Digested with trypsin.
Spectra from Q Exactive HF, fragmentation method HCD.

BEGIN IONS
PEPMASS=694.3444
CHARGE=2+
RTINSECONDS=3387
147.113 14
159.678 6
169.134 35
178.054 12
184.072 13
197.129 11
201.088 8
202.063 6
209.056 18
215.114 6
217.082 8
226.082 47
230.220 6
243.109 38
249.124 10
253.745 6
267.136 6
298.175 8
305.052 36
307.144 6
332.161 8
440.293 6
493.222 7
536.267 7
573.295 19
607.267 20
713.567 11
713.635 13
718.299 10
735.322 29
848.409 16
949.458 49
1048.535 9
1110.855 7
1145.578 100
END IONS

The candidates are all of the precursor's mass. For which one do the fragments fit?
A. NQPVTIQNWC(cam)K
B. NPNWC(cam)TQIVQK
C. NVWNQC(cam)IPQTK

A. Matches among the b and y ions: 11 for A, 1 for B and 1 for C.

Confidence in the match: secure, 99%
Labelled peaks:
m/z 147.113: y1
m/z 169.134: internal PV-CO
m/z 197.129: internal PV
m/z 215.114: a2
m/z 226.082: b2-NH3
m/z 243.109: b2
m/z 298.175: internal PVT
m/z 307.144: y2
m/z 493.222: y3
m/z 573.295: y9^2
m/z 607.267: y4
m/z 718.299: y5-NH3
m/z 735.322: y5
m/z 848.409: y6
m/z 949.458: y7
m/z 1048.535: y8
m/z 1145.578: y9